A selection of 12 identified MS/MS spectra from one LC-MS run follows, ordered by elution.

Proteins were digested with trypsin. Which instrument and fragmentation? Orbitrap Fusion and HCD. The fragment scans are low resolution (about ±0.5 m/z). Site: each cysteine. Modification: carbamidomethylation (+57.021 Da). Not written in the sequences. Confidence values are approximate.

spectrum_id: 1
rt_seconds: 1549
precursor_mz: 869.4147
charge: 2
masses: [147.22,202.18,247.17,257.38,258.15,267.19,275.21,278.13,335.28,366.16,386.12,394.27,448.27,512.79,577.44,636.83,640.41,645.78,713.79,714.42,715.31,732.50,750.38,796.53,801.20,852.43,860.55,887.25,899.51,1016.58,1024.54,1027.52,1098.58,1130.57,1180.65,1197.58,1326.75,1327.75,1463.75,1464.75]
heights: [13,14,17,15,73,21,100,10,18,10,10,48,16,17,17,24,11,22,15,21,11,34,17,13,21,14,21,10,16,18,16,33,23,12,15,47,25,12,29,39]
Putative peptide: HHHEVAGAGQHELGMK
Est. probability: 99%
Precursor error: -1.0 ppm; Backbone bonds with an ion: 13 of 15
Assignments: y1 = 147.22; a2 = 247.17; b2 = 275.21; y2 = 278.13; y3 = 335.28; b3-H2O = 394.27; y4 = 448.27; b10^2 = 512.79; y5 = 577.44; b5 = 640.41; y6 = 714.42; y6 13C = 715.31; y14^2 = 732.50; b7-H2O = 750.38; b15^2 = 796.53; y15^2 = 801.20; parent-H2O^2 = 860.55; y8 = 899.51; b10 = 1024.54; y10 = 1027.52; y11 = 1098.58; y12-NH3 = 1180.65; y12 = 1197.58; y13 = 1326.75; y13 13C = 1327.75; y14 = 1463.75

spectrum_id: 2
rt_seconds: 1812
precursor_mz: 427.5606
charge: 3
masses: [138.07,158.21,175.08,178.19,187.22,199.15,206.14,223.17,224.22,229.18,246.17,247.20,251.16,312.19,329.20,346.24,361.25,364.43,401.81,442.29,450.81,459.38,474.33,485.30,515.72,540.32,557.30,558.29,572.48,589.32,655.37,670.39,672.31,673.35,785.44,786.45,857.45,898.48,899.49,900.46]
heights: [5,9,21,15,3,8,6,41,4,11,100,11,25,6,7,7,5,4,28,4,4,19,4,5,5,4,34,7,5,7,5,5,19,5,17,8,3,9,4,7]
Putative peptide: HLIDGRDIDAR
Est. probability: 99%
Precursor error: -2.6 ppm; Backbone bonds with an ion: 9 of 10
Assignments: y1 = 175.08; a2 = 223.17; y2-NH3 = 229.18; y2 = 246.17; b2 = 251.16; b3-H2O = 346.24; y3 = 361.25; y7^2 = 401.81; y8^2 = 459.38; y4 = 474.33; y9^2 = 515.72; y10^2 = 572.48; y5 = 589.32; y7-NH3 = 785.44; y7-NH3 13C = 786.45; y8-NH3 = 900.46

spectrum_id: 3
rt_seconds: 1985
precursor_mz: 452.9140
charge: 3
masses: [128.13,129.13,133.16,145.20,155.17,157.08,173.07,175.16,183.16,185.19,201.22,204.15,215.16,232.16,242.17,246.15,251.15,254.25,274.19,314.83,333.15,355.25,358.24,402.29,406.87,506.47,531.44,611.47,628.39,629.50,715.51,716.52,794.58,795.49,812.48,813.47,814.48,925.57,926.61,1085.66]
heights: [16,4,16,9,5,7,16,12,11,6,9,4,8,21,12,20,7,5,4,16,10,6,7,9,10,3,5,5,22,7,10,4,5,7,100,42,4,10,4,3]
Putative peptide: VTACIPSPEKVR
Est. probability: 99%
Precursor error: -2.2 ppm; Backbone bonds with an ion: 10 of 11
Assignments: y1-H2O = 157.08; a2 = 173.07; y1 = 175.16; b2-H2O = 183.16; b2 = 201.22; b3-H2O = 254.25; y2 = 274.19; y5^2 = 314.83; y6^2 = 358.24; y3 = 402.29; y7^2 = 406.87; y4 = 531.44; y5-NH3 = 611.47; y5 = 628.39; y6 = 715.51; y6 13C = 716.52; y7-NH3 = 795.49; y7 = 812.48; y7 13C = 813.47; y8 = 925.57; y8 13C = 926.61; y9 = 1085.66

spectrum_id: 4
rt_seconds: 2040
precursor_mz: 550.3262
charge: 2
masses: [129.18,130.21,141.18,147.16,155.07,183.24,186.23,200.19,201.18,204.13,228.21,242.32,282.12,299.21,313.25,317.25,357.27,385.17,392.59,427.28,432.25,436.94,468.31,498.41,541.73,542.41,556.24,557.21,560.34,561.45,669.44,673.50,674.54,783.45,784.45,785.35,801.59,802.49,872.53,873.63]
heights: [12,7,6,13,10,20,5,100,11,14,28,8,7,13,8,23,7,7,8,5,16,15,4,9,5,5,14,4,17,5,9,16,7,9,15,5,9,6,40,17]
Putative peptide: NLAQIKDLGK
Est. probability: 99%
Precursor error: -1.7 ppm; Backbone bonds with an ion: 8 of 9
Assignments: y1-H2O = 129.18; y1 = 147.16; y2-H2O = 186.23; a2 = 200.19; y2 = 204.13; b2 = 228.21; b3-NH3 = 282.12; b3 = 299.21; y3 = 317.25; b4 = 427.28; y4 = 432.25; y8^2 = 436.94; y5-H2O = 542.41; y5 = 560.34; y5 13C = 561.45; y6 = 673.50; y6 13C = 674.54; b7 = 783.45; y7-NH3 = 784.45; y7-NH3 13C = 785.35; y7 = 801.59; y7 13C = 802.49; y8 = 872.53; y8 13C = 873.63

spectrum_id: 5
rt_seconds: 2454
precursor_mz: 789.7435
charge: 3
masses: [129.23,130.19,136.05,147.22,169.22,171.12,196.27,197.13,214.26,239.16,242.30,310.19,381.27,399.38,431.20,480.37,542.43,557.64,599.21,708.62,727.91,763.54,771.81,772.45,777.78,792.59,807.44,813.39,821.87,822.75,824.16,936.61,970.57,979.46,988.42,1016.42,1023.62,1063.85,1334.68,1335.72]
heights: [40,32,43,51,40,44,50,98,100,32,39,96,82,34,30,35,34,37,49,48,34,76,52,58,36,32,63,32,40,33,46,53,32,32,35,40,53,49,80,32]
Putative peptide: QLSTEVHTHPTLSEVVEVAYK
Est. probability: 99%
Precursor error: -1.3 ppm; Backbone bonds with an ion: 10 of 20
Assignments: y1-H2O = 129.23; Y immonium = 136.05; y1 = 147.22; a2 = 214.26; b2 = 242.30; y2 = 310.19; y3 = 381.27; y4 = 480.37; y6 = 708.62; y7 = 807.44; y8 = 936.61; y9 = 1023.62; y19^2 = 1063.85; y12 = 1334.68; y12 13C = 1335.72

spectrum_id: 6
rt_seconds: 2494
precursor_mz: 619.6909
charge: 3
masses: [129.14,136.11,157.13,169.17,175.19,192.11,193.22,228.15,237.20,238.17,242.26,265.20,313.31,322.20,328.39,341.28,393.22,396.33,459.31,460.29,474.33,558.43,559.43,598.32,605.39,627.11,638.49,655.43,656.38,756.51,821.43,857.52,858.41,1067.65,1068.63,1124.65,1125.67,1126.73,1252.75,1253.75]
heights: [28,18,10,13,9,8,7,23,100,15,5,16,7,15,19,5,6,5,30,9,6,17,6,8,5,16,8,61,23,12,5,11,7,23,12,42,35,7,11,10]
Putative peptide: TYGVAIKGPLTTPVGGGIR
Est. probability: 99%
Precursor error: -0.6 ppm; Backbone bonds with an ion: 11 of 18
Assignments: Y immonium = 136.11; y1-H2O = 157.13; y1 = 175.19; a2 = 237.20; b2 = 265.20; b3 = 322.20; y7^2 = 328.39; a4 = 393.22; y5 = 459.31; y5 13C = 460.29; b5-H2O = 474.33; y6 = 558.43; y6 13C = 559.43; b6 = 605.39; y13^2 = 627.11; y7-NH3 = 638.49; y7 = 655.43; y7 13C = 656.38; y8 = 756.51; y9 = 857.52; y9 13C = 858.41; y11 = 1067.65; y11 13C = 1068.63; y12 = 1124.65; y12 13C = 1125.67; y13 = 1252.75; y13 13C = 1253.75

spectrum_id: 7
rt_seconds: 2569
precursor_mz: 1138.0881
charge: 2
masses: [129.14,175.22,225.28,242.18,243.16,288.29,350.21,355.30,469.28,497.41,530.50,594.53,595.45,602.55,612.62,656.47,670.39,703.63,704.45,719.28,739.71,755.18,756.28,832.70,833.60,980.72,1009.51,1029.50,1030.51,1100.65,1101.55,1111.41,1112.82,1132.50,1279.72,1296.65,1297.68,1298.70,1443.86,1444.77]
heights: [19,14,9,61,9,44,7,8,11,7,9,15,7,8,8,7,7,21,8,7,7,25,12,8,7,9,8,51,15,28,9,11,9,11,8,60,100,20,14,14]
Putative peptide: IQLKEGYFPVAPNDTAQDIR
Est. probability: 99%
Precursor error: -1.2 ppm; Backbone bonds with an ion: 11 of 19
Assignments: y1 = 175.22; b2-NH3 = 225.28; b2 = 242.18; y2 = 288.29; b3 = 355.30; b5-H2O = 594.53; y5 = 602.55; b5 = 612.62; y6 = 703.63; y6 13C = 704.45; y9 = 1029.50; y9 13C = 1030.51; y10 = 1100.65; y10 13C = 1101.55; y12-NH3 = 1279.72; y12 = 1296.65; y13 = 1443.86; y13 13C = 1444.77

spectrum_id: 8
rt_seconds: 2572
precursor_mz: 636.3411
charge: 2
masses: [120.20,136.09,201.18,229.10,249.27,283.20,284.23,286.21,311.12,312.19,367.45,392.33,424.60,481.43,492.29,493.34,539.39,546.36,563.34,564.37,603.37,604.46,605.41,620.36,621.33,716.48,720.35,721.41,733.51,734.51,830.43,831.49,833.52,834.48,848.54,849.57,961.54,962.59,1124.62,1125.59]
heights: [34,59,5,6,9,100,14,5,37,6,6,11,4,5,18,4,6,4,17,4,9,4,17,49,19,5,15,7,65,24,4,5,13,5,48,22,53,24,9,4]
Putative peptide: FYLDLGPYRK
Est. probability: 99%
Precursor error: -2.6 ppm; Backbone bonds with an ion: 7 of 9
Assignments: Y immonium = 136.09; a2 = 283.20; y2-NH3 = 286.21; b2 = 311.12; y6^2 = 367.45; y7^2 = 424.60; y8^2 = 481.43; b4 = 539.39; y4-NH3 = 546.36; y4 = 563.34; y4 13C = 564.37; y5-NH3 = 603.37; y5-NH3 13C = 604.46; y5 = 620.36; y5 13C = 621.33; y6-NH3 = 716.48; y6 = 733.51; y6 13C = 734.51; y7-H2O = 830.43; y7-NH3 = 831.49; y7 = 848.54; y7 13C = 849.57; y8 = 961.54; y8 13C = 962.59; y9 = 1124.62; b9 = 1125.59

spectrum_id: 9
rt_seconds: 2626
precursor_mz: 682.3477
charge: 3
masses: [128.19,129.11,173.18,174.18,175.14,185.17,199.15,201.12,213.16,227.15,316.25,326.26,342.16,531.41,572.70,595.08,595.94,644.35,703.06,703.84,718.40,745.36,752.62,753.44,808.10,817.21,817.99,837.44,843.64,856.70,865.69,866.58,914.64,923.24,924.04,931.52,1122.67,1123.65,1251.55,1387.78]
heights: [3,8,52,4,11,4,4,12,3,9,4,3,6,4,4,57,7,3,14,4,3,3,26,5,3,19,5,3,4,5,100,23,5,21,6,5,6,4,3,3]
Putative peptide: TVDPEVTDTRWTLGGIER
Est. probability: 99%
Precursor error: -0.6 ppm; Backbone bonds with an ion: 11 of 17
Assignments: a2 = 173.18; y1 = 175.14; b2 = 201.12; b3 = 316.25; y5 = 531.41; y10^2 = 595.08; y6 = 644.35; y12^2 = 703.06; y7 = 745.36; y13^2 = 752.62; y14-H2O^2 = 808.10; y14^2 = 817.21; y15^2 = 865.69; y16^2 = 923.24; y8 = 931.52; y12-NH3 = 1387.78

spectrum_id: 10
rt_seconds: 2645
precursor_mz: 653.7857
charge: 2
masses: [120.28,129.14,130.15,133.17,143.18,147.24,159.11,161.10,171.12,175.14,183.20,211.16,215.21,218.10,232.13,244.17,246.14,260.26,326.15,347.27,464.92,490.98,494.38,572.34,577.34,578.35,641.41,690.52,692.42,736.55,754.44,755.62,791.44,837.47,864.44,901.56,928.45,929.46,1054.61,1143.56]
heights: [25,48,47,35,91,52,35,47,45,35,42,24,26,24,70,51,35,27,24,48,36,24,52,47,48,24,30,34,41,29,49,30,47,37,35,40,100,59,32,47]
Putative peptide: GMGCM(ox)LM(ox)FSLK
Est. probability: 98%
Precursor error: -1.6 ppm; Backbone bonds with an ion: 8 of 10
Assignments: F immonium = 120.28; y1-H2O = 129.14; y1 = 147.24; a2 = 161.10; b2-H2O = 171.12; a3 = 218.10; b3 = 246.14; y2 = 260.26; y3 = 347.27; y4 = 494.38; y5 = 641.41; y6-H2O = 736.55; y6 = 754.44; y6 13C = 755.62; y7 = 901.56

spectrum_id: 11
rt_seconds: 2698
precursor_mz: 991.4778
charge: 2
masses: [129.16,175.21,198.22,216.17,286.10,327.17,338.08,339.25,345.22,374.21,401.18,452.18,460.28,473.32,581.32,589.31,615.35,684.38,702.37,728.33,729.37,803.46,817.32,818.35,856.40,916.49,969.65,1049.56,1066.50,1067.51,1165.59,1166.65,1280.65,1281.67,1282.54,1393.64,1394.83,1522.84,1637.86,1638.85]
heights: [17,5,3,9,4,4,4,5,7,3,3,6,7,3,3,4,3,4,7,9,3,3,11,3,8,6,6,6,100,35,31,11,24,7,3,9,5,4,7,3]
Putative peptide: SKEDELDVPLQFENYR
Est. probability: 99%
Precursor error: -0.9 ppm; Backbone bonds with an ion: 14 of 15
Assignments: y1 = 175.21; b2-H2O = 198.22; b2 = 216.17; b3-H2O = 327.17; y2 = 338.08; b3 = 345.22; y3 = 452.18; b4 = 460.28; y4 = 581.32; b5 = 589.31; b6-H2O = 684.38; b6 = 702.37; y5 = 728.33; y5 13C = 729.37; b7 = 817.32; b7 13C = 818.35; y6 = 856.40; b8 = 916.49; y7 = 969.65; y8-NH3 = 1049.56; y8 = 1066.50; y8 13C = 1067.51; y9 = 1165.59; y9 13C = 1166.65; y10 = 1280.65; y10 13C = 1281.67; y11 = 1393.64; y11 13C = 1394.83; y12 = 1522.84; y13 = 1637.86; y13 13C = 1638.85

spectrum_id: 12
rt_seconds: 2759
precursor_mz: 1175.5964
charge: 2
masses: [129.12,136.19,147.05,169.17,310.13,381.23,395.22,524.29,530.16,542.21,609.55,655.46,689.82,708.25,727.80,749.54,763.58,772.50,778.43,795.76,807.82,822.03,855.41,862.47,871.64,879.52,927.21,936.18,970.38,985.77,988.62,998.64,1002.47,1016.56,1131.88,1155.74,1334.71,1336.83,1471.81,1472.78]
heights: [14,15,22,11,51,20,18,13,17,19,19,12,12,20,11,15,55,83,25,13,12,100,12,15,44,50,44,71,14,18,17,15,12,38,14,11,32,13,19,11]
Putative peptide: (pyro)-QLSTEVHTHPTLSEVVEVAYK
Est. probability: 99%
Precursor error: -3.0 ppm; Backbone bonds with an ion: 11 of 20
Assignments: y1-H2O = 129.12; Y immonium = 136.19; y1 = 147.05; y2 = 310.13; y3 = 381.23; b4-H2O = 395.22; b5-H2O = 524.29; b5 = 542.21; y5 = 609.55; y6 = 708.25; b14^2 = 772.50; b7 = 778.43; b15^2 = 822.03; y15^2 = 855.41; b8-NH3 = 862.47; b16^2 = 871.64; b8 = 879.52; b17^2 or y8 = 936.18; b18^2 = 985.77; a9 = 988.62; b9-H2O = 998.64; b9 = 1016.56; y12 = 1334.71; y13 = 1471.81; y13 13C = 1472.78